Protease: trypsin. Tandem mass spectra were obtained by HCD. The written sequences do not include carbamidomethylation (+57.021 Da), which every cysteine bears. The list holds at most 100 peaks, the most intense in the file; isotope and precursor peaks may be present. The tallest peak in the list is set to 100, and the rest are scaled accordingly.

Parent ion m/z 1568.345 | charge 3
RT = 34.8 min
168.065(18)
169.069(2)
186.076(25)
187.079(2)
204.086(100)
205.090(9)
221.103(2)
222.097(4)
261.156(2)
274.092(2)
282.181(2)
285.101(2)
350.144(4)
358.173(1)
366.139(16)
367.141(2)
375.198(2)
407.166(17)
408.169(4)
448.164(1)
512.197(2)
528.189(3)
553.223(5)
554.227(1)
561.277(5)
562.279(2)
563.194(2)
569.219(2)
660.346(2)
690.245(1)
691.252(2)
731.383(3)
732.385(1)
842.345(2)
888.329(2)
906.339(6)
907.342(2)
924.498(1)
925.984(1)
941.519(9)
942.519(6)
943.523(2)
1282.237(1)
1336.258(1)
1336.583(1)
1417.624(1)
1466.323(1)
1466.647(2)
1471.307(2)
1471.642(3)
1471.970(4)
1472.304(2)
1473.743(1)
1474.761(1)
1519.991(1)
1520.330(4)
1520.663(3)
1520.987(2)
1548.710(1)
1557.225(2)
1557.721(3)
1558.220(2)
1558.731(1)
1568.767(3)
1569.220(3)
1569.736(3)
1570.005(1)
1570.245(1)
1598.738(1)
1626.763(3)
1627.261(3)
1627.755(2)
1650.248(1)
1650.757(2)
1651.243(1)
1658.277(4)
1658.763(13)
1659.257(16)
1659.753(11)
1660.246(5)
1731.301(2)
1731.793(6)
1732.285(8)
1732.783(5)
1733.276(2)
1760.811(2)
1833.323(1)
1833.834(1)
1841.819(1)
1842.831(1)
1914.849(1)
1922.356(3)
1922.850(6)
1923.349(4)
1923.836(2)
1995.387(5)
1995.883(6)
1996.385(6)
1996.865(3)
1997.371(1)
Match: unidentified
Neutral mass: 4702.013 Da